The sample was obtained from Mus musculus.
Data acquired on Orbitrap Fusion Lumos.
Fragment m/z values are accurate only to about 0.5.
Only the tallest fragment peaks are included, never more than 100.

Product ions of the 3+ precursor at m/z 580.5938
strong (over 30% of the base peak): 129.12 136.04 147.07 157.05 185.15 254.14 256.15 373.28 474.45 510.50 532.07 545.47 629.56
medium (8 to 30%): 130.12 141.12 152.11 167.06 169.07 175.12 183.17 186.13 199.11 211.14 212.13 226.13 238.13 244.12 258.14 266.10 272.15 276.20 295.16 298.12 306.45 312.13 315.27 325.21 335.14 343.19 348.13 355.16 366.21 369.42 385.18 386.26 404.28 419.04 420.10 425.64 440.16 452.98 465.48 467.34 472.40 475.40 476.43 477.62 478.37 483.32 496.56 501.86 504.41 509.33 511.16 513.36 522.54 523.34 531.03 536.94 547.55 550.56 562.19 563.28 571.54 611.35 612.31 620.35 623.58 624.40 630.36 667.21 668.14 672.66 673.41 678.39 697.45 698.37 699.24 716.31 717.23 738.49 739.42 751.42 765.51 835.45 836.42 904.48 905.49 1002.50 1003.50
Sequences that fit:
- LPSSPASPS[Phospho]PKGT[Phospho]PEK: strong, 90%
- LPSSPAS[Phospho]PSPKGT[Phospho]PEK: very weak, 5%
The site of the modification is ambiguous.
Mods: phosphorylation on S9 and phosphorylation on T13
Calculated monoisotopic mass: 1738.7580 Da
Share of listed intensity explained: 19%
Bond coverage: 9 of 15
Protein: Band 4.1-like protein 1 (Epb41l1, Q9Z2H5)
Residues: 538-553
Species: Mus musculus
Measured neutral mass: 1738.760 Da
Order not fixed by the main ion series: L1-P2, P5-P8, P10-K11, G12-T13
Labelled peaks (best match):
147.07 → y1
276.20 → y2
373.28 → y3
611.35 → y5
836.42 → y7
678.39 → y12^2+
765.51 → y14^2+
211.14 → b2
298.12 → b3
385.18 → b4
369.42 → b8^2+
904.48 → b9
129.12 → y1-H2O
513.36 → y5-H3PO4
738.49 → y7-H3PO4
183.17 → a2
629.56 → y12-H3PO4^2+ or y11^2+